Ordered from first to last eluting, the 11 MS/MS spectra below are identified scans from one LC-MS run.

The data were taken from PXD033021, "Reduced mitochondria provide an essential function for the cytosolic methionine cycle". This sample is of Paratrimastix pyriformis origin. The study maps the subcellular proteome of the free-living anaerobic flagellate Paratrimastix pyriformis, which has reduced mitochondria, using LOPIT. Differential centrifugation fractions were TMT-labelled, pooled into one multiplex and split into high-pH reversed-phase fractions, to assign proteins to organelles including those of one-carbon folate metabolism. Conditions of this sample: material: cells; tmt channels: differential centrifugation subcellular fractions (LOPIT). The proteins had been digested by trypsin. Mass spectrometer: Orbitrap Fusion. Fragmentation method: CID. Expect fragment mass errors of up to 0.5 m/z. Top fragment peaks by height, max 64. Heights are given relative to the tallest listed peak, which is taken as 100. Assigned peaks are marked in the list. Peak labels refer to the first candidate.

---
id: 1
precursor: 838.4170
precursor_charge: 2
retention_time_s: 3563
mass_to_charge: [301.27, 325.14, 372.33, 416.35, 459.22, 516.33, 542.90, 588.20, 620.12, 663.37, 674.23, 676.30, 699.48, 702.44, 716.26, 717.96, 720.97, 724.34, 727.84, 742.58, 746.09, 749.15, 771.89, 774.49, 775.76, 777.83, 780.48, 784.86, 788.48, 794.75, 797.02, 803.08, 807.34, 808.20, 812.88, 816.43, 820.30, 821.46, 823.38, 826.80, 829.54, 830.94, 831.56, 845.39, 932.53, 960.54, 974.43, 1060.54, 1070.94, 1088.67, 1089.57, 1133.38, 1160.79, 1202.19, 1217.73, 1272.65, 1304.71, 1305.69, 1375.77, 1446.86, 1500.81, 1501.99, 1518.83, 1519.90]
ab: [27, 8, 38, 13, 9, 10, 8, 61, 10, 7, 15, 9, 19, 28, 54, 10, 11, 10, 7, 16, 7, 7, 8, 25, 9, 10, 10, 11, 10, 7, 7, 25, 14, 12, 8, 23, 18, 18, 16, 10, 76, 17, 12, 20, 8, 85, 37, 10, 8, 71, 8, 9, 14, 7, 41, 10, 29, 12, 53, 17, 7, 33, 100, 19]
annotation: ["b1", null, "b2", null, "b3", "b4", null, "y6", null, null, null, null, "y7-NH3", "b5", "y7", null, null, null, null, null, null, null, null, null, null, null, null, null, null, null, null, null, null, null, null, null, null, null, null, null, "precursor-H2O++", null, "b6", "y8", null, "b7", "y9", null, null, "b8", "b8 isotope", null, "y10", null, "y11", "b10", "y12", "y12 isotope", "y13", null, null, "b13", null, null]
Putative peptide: (tmt)-AASGWEEQPSGTAR (99%)
Intensity explained: 56%
Protein: non-specific serine/threonine protein kinase (PAPYR_1047, A0ABQ8UTG0)
Neutral mass: 1674.819 Da
Stretches of unproven order: P9-S10, G11-A13

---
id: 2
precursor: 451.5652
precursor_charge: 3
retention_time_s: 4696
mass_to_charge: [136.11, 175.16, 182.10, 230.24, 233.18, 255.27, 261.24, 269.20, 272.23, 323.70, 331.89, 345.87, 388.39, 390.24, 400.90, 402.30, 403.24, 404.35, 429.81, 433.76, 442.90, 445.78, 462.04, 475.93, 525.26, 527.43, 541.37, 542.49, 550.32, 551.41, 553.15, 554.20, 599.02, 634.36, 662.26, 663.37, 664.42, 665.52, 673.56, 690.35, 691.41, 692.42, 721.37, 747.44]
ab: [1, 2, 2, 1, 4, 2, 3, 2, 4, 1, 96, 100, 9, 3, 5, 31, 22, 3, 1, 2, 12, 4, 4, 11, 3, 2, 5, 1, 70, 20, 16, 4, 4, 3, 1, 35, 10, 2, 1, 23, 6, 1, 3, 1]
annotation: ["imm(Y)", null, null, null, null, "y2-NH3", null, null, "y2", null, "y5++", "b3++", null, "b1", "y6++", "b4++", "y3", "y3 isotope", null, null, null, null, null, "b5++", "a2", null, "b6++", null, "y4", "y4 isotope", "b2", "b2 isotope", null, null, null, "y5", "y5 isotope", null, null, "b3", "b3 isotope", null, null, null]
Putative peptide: (tmt)-C(cam)YHLFMPR (99%)
Intensity explained: 88%
Protein: Xaa-Pro dipeptidase (PAPYR_15, A0ABQ8V168)
Neutral mass: 1351.674 Da
Stretches of unproven order: P7-R8

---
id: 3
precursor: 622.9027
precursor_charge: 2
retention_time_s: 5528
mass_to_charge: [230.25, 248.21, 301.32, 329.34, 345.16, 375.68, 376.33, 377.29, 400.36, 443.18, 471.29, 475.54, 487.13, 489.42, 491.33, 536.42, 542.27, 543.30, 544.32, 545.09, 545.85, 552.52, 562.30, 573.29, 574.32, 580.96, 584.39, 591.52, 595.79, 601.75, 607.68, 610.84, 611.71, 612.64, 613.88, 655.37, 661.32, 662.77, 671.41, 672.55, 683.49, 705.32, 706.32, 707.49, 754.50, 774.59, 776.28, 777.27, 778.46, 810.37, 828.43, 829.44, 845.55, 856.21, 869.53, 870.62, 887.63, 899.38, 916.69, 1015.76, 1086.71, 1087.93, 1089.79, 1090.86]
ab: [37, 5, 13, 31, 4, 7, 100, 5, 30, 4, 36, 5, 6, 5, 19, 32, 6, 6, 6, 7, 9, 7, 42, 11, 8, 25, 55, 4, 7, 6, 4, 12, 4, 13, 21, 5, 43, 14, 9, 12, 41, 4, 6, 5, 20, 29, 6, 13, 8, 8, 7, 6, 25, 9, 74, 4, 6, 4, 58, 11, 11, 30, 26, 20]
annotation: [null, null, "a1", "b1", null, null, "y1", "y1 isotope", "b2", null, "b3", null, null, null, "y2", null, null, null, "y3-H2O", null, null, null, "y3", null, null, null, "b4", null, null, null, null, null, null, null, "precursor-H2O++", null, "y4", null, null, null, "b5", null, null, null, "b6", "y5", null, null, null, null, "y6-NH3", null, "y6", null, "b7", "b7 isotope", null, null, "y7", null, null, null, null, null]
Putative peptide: (tmt)-VAALVADK(tmt) (99%)
Intensity explained: 60%
Protein: Dynein-1-alpha heavy chain (PAPYR_6141, A0ABQ8UIC2)
Neutral mass: 1243.791 Da
Stretches of unproven order: none

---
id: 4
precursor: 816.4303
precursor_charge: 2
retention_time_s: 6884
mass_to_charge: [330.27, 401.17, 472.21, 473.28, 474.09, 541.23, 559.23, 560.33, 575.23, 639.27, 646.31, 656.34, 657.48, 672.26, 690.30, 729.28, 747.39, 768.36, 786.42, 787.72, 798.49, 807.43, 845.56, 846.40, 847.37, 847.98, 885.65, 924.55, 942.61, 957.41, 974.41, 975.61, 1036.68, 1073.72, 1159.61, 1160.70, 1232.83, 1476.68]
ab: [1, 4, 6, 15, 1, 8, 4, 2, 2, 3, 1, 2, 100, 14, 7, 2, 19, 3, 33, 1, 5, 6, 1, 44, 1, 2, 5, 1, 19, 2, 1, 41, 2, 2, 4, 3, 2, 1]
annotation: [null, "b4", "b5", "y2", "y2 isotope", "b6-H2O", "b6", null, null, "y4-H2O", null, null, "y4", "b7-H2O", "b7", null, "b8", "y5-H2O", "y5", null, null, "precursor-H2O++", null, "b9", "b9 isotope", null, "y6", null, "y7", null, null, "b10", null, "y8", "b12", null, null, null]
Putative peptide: (ac)-SSLAASMGVEPSPK(tmt) (99%)
Intensity explained: 92%
Protein: Endoplasmic reticulum-Golgi intermediate compartment protein 3 (PAPYR_286, A0ABQ8UZP4)
Neutral mass: 1630.846 Da
Stretches of unproven order: S1-A4, P11-S12, P13-K14

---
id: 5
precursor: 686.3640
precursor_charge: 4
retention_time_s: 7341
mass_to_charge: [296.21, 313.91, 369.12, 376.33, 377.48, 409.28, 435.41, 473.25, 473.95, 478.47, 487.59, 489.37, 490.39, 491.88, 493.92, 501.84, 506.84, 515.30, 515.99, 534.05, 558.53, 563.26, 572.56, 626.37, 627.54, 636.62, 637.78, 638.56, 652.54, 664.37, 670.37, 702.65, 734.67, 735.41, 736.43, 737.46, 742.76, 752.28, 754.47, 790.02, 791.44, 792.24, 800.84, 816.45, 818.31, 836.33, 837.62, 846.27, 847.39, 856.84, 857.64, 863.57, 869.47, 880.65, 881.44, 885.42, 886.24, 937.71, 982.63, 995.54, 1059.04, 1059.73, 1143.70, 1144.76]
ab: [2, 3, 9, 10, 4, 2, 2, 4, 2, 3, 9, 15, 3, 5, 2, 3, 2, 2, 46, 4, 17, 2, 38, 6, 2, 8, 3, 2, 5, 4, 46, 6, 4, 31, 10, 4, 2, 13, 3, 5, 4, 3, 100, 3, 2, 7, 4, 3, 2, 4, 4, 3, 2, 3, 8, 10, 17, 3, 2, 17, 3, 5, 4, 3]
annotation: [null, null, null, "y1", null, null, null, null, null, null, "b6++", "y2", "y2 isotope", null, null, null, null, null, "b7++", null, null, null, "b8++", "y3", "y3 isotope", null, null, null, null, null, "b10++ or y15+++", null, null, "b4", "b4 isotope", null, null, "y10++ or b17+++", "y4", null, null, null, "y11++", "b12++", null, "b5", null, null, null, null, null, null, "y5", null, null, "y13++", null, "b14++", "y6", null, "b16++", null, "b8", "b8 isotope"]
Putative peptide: (tmt)-FGWDTHGLPVEYEIDQHLK(tmt) (99%)
Intensity explained: 66%
Protein: isoleucine--tRNA ligase (PAPYR_809, A0ABQ8UWE3)
Neutral mass: 2741.427 Da
Stretches of unproven order: F1-D4, P9-Y12

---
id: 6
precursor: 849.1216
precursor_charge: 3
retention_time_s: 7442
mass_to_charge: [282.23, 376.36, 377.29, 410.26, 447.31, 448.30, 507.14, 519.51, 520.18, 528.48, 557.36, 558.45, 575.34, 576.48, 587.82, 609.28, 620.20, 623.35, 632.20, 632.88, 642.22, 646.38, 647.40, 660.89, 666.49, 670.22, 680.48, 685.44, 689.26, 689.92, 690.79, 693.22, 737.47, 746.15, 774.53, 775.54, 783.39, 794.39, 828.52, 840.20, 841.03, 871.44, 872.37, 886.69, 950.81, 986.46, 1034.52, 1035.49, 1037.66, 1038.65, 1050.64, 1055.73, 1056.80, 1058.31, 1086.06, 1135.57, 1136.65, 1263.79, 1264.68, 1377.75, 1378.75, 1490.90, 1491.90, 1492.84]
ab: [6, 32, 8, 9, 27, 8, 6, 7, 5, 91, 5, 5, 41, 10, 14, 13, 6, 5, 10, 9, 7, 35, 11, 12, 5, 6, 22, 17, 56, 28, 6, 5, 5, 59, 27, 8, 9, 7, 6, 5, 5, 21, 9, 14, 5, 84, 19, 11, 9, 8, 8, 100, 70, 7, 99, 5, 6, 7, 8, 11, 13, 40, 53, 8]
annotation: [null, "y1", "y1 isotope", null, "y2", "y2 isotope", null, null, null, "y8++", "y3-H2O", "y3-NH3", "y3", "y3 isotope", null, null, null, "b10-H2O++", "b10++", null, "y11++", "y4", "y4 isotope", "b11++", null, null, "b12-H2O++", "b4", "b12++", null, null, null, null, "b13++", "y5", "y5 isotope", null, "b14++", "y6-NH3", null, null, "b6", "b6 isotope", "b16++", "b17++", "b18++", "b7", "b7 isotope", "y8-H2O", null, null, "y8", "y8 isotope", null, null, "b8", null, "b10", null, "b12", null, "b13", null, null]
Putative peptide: (tmt)-DGPWGEYTGAGGLPLAQAQAK(tmt) (99%)
Intensity explained: 72%
Protein: PH domain-containing protein (PAPYR_9573, A0ABQ8UC73)
Neutral mass: 2544.343 Da
Stretches of unproven order: D1-W4, G5-E6, G9-A10, L15-A16

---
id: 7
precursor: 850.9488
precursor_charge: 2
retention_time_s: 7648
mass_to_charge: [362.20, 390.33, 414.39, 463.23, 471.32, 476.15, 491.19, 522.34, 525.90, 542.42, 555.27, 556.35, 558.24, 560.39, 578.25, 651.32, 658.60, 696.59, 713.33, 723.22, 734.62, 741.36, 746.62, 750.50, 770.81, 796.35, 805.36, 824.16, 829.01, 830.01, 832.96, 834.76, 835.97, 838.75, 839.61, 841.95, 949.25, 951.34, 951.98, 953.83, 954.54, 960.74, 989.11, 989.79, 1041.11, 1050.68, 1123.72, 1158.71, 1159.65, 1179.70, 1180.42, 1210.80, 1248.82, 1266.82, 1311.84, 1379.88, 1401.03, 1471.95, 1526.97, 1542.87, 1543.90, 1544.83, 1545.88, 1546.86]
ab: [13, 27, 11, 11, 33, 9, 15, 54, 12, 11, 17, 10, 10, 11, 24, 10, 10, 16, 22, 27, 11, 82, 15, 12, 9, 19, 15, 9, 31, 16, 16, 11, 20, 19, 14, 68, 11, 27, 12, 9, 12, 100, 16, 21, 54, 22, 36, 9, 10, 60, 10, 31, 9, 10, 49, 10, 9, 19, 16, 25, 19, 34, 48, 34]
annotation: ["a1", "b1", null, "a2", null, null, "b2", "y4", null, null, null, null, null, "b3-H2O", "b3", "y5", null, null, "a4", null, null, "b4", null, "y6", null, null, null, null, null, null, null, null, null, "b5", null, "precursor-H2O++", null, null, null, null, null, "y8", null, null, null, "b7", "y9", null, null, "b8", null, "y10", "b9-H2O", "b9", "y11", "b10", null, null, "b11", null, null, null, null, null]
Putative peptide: (tmt)-C(cam)TSYPLVESIFR (99%)
Intensity explained: 49%
Protein: Kinesin-like protein (PAPYR_3105, A0ABQ8UPW0)
Neutral mass: 1699.883 Da
Stretches of unproven order: none

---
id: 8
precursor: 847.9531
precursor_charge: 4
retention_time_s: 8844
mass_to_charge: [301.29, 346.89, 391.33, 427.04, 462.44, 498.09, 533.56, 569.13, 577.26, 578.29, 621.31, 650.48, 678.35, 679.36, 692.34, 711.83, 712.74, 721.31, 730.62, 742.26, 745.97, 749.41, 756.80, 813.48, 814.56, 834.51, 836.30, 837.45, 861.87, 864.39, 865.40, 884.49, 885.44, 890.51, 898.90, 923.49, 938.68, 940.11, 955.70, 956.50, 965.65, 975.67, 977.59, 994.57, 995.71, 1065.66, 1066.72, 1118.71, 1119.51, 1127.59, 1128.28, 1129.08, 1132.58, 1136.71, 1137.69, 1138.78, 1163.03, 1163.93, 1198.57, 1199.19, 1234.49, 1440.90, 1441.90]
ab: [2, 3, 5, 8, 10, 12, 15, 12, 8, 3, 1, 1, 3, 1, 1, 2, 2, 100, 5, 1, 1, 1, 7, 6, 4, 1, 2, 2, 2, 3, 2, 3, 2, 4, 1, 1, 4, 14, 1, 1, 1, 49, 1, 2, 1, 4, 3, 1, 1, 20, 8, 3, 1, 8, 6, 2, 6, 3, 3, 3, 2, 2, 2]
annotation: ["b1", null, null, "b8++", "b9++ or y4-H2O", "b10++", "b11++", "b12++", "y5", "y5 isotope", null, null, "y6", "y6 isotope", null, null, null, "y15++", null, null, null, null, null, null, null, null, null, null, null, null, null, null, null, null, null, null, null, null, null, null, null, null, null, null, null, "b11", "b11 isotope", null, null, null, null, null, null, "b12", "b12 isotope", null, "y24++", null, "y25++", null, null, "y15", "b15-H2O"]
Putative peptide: (tmt)-APGPSAAAAAAAPLIDFGVAPPGGPAQSATPGTFR (90%)
Intensity explained: 53%
Protein: SPFH domain/Band 7 family protein (PAPYR_3685, A0ABQ8UNB1)
Neutral mass: 3387.783 Da
Stretches of unproven order: P2-A8, P13-A20, P21-A29, P31-R35

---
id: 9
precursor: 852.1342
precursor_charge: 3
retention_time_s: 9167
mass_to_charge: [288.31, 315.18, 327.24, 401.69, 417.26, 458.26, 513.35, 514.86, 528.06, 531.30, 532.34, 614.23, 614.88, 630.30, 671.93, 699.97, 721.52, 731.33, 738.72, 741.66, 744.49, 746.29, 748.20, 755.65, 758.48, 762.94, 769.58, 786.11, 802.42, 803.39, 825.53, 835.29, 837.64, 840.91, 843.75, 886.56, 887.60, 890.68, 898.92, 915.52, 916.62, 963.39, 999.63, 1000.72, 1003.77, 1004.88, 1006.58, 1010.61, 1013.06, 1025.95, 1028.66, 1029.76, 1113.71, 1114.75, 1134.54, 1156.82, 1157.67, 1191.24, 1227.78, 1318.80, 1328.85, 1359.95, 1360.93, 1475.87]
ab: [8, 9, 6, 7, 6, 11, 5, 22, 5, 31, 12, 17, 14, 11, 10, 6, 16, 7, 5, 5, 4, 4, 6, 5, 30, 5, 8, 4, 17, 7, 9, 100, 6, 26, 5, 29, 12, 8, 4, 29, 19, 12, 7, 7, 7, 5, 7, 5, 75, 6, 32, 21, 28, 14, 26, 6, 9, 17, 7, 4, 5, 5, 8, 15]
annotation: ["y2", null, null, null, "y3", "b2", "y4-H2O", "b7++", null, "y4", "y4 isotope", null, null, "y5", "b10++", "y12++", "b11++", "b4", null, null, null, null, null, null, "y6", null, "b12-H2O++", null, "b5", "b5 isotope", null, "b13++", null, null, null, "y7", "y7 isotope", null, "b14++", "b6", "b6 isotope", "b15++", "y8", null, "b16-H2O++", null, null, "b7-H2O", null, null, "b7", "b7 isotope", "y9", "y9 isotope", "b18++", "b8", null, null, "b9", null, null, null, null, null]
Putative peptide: (tmt)-DIC(cam)LALIQADVNIQQVNELR (99%)
Intensity explained: 64%
Protein: signal-recognition-particle GTPase (PAPYR_2106, A0ABQ8UQT5)
Neutral mass: 2553.381 Da
Stretches of unproven order: D1-I2, C3-L4, L19-R20

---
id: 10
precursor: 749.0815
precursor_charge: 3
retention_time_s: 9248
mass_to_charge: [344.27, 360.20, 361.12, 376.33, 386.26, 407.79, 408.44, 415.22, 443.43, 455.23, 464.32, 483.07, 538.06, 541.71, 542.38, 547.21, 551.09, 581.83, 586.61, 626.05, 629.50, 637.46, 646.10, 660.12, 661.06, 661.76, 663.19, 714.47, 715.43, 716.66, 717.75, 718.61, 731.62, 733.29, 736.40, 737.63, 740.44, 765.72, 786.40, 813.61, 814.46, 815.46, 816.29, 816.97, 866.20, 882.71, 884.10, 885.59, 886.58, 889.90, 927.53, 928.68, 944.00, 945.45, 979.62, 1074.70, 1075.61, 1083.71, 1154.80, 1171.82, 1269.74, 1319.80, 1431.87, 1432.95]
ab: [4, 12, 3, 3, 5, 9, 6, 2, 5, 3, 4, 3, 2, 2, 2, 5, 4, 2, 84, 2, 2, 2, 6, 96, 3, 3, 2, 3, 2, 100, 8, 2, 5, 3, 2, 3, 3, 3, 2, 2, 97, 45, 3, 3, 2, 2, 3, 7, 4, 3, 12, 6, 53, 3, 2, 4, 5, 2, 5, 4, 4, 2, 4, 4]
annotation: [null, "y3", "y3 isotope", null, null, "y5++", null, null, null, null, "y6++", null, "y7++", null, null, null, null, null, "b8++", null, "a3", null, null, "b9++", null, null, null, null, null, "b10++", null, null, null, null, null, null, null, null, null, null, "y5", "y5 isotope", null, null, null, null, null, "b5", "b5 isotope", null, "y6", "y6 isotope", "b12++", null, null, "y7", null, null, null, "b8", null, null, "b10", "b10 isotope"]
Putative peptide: (tmt)-LWQEVSQAFLPK(tmt)PDE (99%)
Intensity explained: 80%
Protein: Serine/threonine protein kinase (PAPYR_3676, A0ABQ8UU69)
Neutral mass: 2244.223 Da
Stretches of unproven order: L1-V5, S6-A8, P11-K12, P13-E15

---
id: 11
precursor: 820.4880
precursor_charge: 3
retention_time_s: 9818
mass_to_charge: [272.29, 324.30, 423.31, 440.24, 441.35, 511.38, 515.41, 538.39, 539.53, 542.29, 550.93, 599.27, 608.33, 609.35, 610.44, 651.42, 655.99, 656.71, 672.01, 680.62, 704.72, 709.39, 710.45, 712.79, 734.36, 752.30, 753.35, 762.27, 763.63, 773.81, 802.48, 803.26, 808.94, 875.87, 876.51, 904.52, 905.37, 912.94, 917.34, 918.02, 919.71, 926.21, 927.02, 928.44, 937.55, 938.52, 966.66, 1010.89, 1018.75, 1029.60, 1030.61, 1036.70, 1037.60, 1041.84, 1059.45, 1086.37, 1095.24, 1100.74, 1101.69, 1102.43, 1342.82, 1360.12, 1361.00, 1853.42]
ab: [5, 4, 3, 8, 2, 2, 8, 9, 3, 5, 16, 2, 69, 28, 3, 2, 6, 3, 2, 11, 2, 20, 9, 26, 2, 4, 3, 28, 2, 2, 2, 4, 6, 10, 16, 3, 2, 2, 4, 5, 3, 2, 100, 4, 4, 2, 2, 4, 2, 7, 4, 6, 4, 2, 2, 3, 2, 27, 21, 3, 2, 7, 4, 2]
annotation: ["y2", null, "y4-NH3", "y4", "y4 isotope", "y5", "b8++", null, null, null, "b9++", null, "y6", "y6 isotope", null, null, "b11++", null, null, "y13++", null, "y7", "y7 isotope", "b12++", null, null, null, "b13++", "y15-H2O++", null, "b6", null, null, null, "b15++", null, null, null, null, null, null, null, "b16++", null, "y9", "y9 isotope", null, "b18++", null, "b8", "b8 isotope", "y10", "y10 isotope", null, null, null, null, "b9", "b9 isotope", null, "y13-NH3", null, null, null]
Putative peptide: (tmt)-AISTTVNLAPLLVDLTPAPAPR (90%)
Intensity explained: 79%
Protein: Uncharacterized protein (PAPYR_4589, A0ABQ8UQA8)
Neutral mass: 2458.442 Da
Stretches of unproven order: A1-V6, N7-L8, P10-L11, D14-L15, P19-A20, P21-R22